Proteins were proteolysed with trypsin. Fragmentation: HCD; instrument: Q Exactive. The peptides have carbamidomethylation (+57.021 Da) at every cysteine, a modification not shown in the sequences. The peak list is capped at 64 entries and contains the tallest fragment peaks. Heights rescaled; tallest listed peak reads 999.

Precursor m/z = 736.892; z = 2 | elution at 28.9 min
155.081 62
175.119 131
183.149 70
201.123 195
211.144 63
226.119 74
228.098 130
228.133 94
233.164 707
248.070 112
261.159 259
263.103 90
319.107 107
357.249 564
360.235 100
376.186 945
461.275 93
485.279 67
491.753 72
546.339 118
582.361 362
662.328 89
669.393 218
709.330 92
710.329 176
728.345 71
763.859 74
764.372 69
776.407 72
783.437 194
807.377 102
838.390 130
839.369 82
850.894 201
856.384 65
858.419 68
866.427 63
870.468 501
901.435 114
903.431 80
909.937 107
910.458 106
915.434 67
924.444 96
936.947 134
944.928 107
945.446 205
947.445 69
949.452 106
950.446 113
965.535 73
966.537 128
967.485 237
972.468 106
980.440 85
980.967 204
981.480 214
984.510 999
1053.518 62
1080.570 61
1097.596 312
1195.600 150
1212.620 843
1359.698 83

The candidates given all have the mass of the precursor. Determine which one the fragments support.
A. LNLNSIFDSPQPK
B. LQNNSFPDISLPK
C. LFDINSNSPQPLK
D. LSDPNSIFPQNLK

It's C: LFDINSNSPQPLK.

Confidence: firm
Assigned peaks: int. PL-CO at 183.149, int. PL at 211.144, int. PQ at 226.119, int. IN at 228.133, a2 at 233.164, b2 at 261.159, int. FD at 263.103, y3 at 357.249, b3 at 376.186, y5 at 582.361, y6 at 669.393, y7 at 783.437, y8 at 870.468, y9-NH3 at 967.485, y9 at 984.510, y10-NH3 at 1080.570, y10 at 1097.596, y11-NH3 at 1195.600, y11 at 1212.620, y12 at 1359.698